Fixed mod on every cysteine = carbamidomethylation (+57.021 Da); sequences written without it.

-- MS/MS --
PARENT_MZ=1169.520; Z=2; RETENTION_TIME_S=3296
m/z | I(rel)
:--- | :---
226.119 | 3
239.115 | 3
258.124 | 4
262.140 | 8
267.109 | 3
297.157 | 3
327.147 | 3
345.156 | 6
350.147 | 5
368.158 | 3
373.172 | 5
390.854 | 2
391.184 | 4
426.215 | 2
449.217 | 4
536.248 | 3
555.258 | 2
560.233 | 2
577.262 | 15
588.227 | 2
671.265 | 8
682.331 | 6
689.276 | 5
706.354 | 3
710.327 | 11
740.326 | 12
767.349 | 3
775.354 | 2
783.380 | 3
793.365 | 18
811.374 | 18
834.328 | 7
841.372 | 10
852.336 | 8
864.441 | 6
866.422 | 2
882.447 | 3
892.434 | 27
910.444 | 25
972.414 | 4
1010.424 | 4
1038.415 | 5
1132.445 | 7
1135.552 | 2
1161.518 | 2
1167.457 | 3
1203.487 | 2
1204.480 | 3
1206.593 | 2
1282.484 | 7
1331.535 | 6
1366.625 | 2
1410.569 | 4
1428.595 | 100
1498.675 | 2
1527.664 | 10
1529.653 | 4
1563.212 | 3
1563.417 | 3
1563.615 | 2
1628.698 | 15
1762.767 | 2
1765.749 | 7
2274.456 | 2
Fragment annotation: {"y(2)+ +DK": 262.140, "y(3)+ +E": 391.184, "y(4)+ +W": 577.262, "y(5)+ +Y": 740.326, "y(6)+ +T": 841.372, "y(7)+ +M": 972.414, "y(8)+ +C": 1132.445, "y(9)+ +A": 1203.487, "y(11)+ +GA": 1331.535, "y(12)+ +P": 1428.595, "y(13)+ +V": 1527.664, "y(14)+ +T": 1628.698, "b(2)+ +WA": 258.124, "b(3)+ +S": 345.156, "b(6)+ +VEH": 710.327, "b(7)+ +T": 811.374, "b(8)+ +V": 910.444, "b(11)+ +PGA": 1135.552, "b(12)+ +A": 1206.593, "b(13)+ +C": 1366.625, "y(3)-H2O+": 373.172, "y(4)-NH3+": 560.233, "b(3)-H2O+": 327.147, "b(4)-H2O+": 426.215, "b(5)-H2O+": 555.258, "b(7)-H2O+": 793.365, "b(8)-H2O+": 892.434, "a(6)+": 682.331, "a(7)+": 783.380, "a(8)+": 882.447, "int(PGA)": 226.119, "int(HT)": 239.115, "int(EH)": 267.109, "int(PGAA)": 297.157, "int(EHT-H2O)": 350.147, "int(EHT)": 368.158, "int(PGAACM)": 588.227}
Top candidate: WASVEHTVPGAACMTYWEDK (0.99)
Modifications: only the fixed ones; Monoisotopic mass: 2337.0194 Da; Backbone bonds with an ion: 14 of 19

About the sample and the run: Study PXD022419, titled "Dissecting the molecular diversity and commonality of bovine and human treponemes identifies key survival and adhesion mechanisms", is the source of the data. Sample details: organism: Treponema phagedenis; material: cell pellet. The sample was digested using trypsin. The spectra were recorded on Q Exactive.